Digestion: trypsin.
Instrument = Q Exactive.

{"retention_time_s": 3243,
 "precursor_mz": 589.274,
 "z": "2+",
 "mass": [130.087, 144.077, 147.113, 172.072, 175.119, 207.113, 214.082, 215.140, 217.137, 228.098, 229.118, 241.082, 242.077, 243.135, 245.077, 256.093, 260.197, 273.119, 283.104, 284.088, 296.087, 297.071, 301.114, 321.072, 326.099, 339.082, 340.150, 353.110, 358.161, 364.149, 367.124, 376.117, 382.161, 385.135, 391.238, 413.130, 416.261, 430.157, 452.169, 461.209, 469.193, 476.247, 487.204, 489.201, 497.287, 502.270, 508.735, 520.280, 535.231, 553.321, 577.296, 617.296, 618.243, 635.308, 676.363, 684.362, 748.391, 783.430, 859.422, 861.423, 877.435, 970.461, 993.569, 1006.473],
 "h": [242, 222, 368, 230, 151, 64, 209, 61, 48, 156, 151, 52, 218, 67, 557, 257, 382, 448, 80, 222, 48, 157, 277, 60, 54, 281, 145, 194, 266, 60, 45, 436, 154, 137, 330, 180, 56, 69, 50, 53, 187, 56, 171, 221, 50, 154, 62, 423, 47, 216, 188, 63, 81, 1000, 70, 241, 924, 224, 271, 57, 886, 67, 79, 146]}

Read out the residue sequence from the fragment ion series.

Neutral mass 1176.533 Da (precursor m/z 589.274, 2+).

y series, C-terminal residue first, counted from water plus a proton (19.018):
y1 147.113: +128.095 = K
y2 260.197: +113.084 = L/I
y3 391.238: +131.041 = M
y4 520.280: +129.042 = E
y5 635.308: +115.028 = D
y6 748.391: +113.083 = L/I
y7 877.435: +129.044 = E
y8 1006.473: +129.038 = E
MH+ - last y ion: 171.07 = N with the terminal +57.02

Series: b; read from: N-terminus; start: a proton (1.007):
b1 172.072: +171.065 = N with the terminal +57.02
b2 301.114: +129.042 = E
b3 430.157: +129.043 = E

The assignment is [+57.0215]-NEEIDEMIK, and calculation gives its mass as 1176.533 Da. The mass differences alone cannot distinguish L from I.

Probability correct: 85%
Ion assignments: y5 635.308 | y6 748.391 | y7 877.435 | DE internal 245.077 | a2 273.119 | DEM internal 376.117 | y4 520.280 | y2 260.197 | y1 147.113 | y3 391.238 | b2 301.114 | y7-H2O 859.422 | EID internal 358.161 | y1-NH3 130.087 | b1 172.072 | a1 144.077 | b2-NH3 284.088 | IDEM internal 489.201 | b3-NH3 413.130 | EEID internal 487.204 | y4-H2O 502.270 | ID internal 229.118 | y8 1006.473 | EID-H2O internal 340.150 | b2-H2O 283.104 | b3 430.157 | EI internal 243.135 | y5-H2O 617.296 | EI-CO internal 215.140